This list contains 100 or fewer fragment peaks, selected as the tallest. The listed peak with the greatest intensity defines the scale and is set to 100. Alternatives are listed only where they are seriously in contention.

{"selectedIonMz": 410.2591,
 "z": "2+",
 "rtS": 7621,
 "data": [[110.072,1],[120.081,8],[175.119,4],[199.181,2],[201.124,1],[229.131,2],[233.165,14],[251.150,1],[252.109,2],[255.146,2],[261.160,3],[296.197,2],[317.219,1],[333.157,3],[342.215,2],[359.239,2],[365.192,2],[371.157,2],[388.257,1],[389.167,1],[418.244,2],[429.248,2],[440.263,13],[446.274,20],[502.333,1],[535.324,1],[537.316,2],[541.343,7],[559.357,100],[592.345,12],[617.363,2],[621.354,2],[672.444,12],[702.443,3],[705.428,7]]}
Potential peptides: {"FILSLAR": "50%", "FLISLAR": "50%"}
Leucine and isoleucine cannot be told apart here.
Neutral mass: 818.504 Da
Fragment matches under the best match: 175.119 [y1]; 359.239 [y3]; 446.274 [y4]; 559.357 [y5]; 672.444 [y6]; 261.160 [b2]; 229.131 [y2-NH3]; 342.215 [y3-NH3]; 429.248 [y4-NH3]; 541.343 [y5-H2O]; 233.165 [a2]; 201.124 [internal-LS]; 120.081 [immonium F]
Probable second peptide in the scan: ILGFAGIK, charge 2, m/z 409.76; its peaks: 317.219 [y3]; 388.257 [y4]; 535.324 [y5]; 592.345 [y6]; 705.428 [y7]

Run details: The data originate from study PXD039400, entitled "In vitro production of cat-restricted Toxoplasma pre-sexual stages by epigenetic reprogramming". Species in the dataset: Homo sapiens and Toxoplasma gondii RH. Sample details: strain: RH AP2XII-1 mAID / AP2XI-2 mAID; material: infected human foreskin fibroblast cells; genotype: AP2XII-1 and AP2XI-2 conditional double knockdown (auxin-inducible degron); treatment: indole-3-acetic acid (AP2 depletion); time: 48 h; medium: DMEM with 10% fetal bovine serum. Protease: trypsin. Spectra from Q Exactive HF.